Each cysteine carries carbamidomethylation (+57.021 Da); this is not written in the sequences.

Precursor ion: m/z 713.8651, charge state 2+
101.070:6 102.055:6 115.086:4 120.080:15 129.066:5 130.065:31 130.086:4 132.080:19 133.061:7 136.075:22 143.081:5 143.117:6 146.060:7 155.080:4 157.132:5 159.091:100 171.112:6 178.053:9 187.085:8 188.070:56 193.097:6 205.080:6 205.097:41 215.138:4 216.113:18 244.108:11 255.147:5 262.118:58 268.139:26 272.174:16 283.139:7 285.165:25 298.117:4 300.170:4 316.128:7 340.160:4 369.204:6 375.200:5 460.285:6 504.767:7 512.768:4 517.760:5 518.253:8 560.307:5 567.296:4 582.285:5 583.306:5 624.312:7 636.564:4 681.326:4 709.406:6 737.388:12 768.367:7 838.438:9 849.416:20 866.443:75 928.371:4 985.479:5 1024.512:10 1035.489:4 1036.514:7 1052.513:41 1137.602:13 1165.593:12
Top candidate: QRPGQGLEWIGW [very high, 99%]
PTMs: none | Molecular formula: C66H95N19O17 | Share of listed intensity explained: 61% | Backbone bonds with an ion: 8 of 11 | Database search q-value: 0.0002 | Observed mass: 1425.716 Da | Specificity: one end was not made by the enzyme
Marked peaks: a1 (101.070), E immonium (102.055), internal GL-CO (143.117), internal PG (155.080), W immonium (159.091), internal GL (171.112), y1-H2O (187.085), y1 (205.097), y2-H2O (244.108), y2 (262.118), b2-NH3 (268.139), internal WI-CO (272.174), internal PGQ (283.139), b2 (285.165), internal EW-H2O (298.117), internal WI (300.170), internal EW (316.128), internal PGQG (340.160), b7 2+ (369.204), y3 (375.200), b9-H2O 2+ (517.760), b9-NH3 2+ (518.253), b5 (567.296), internal PGQGLE (582.285), b10 2+ (583.306), b6 (624.312), b8-NH3 (849.416), b8 (866.443), b9-NH3 (1035.489), b9 (1052.513)

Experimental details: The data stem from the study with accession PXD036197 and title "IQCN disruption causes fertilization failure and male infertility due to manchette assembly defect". In terms of species, the sample is from Mus musculus. Sample conditions: strain: C57BL/6J; material: testis; time: 8 weeks of age; extract: calmodulin immunoprecipitation eluate. Proteolysis: trypsin. The experiment used Q Exactive HF as its mass spectrometer. Charge deconvolution was applied to those fragments whose charge was readable.